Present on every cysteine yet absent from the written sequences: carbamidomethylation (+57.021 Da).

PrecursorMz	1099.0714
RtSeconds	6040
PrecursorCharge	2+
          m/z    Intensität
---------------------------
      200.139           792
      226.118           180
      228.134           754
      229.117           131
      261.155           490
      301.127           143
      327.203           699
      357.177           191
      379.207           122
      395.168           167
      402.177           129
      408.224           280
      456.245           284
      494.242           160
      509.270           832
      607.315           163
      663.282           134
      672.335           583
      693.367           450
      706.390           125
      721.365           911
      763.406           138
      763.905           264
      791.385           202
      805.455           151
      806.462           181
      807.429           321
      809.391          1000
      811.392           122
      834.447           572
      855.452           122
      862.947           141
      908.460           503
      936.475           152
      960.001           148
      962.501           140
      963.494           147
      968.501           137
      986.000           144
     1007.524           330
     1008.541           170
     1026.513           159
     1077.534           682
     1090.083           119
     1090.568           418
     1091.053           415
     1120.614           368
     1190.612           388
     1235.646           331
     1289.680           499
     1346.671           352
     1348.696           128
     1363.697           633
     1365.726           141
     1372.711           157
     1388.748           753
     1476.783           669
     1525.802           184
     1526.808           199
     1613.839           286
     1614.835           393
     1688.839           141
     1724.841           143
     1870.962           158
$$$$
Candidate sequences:
1. NLVEQHIQDIVVHYTFNK (prob. 99%)
Formula: C100H153N27O29
Theoretical neutral mass: 2196.1328 Da
Explained intensity: 82%
Source protein: Dolichyl-diphosphooligosaccharide--protein glycosyltransferase subunit 1 (RPN1, P04843)
Observed mass: 2196.128 Da
Peaks accounted for:
261.155 y2
408.224 y3
509.270 y4
672.335 y5
809.391 y6
908.460 y7
1007.524 y8
1120.614 y9
1235.646 y10
1363.697 y11
1476.783 y12
1613.839 y13
807.429 y13++
1870.962 y15
228.134 b2
327.203 b3
456.245 b4
721.365 b6
834.447 b7
962.501 b8
1077.534 b9
1190.612 b10
1289.680 b11
1388.748 b12
1525.802 b13
763.406 b13++
791.385 y6-H2O
1346.671 y11-NH3
862.947 y14-NH3++
960.001 b16-H2O++
200.139 a2
693.367 a6
1090.568 prec-NH3++
229.117 internal-VE
301.127 internal-HY
357.177 internal-VEQ
379.207 internal-QHI
395.168 internal-EQH
402.177 internal-HYT
1526.808 b13 iso1
1614.835 y13 iso1

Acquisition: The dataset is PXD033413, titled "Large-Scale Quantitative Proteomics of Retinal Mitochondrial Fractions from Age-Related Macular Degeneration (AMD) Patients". Sample: Homo sapiens. Sample conditions: material: retinal pigment epithelium, organelle-enriched fraction; clinical group: early AMD (Minnesota Grading System stage 2). Proteolysis: trypsin. Spectrometer: Orbitrap Fusion Lumos.